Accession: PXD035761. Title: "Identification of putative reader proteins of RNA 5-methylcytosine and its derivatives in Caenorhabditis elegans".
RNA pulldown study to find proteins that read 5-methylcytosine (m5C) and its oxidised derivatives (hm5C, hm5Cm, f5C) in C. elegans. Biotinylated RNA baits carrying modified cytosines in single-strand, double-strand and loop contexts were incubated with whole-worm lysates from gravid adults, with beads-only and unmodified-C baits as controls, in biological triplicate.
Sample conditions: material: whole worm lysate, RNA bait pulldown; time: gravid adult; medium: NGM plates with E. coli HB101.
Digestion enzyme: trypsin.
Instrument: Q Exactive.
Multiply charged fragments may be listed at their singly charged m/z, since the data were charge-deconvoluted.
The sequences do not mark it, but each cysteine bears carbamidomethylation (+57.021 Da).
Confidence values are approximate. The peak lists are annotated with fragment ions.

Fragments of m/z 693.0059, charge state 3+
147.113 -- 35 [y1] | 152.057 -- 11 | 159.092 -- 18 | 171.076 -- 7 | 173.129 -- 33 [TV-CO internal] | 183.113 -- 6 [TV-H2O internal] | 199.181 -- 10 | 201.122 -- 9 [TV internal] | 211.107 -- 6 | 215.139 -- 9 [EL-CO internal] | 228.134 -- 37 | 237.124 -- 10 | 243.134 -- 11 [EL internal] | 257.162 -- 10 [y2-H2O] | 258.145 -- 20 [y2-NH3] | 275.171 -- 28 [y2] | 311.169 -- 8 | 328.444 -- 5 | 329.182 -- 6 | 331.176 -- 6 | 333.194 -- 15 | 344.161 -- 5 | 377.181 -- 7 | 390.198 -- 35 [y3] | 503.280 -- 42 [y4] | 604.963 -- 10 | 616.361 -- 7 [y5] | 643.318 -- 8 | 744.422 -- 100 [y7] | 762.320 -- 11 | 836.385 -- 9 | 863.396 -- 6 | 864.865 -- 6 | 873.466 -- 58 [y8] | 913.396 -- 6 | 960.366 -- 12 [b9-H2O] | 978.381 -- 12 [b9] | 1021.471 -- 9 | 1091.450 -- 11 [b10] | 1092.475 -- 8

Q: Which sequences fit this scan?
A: MGDTVEESELIEGALIDQK
Est. probability: 99%

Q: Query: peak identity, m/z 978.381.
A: The peak at m/z 978.381 is the ion b9, which here means the first 9 residues (MGDTVEESE), charge 1+.

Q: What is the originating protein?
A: T-complex protein 1 subunit delta (cct-4, P47208), residues 213 to 231.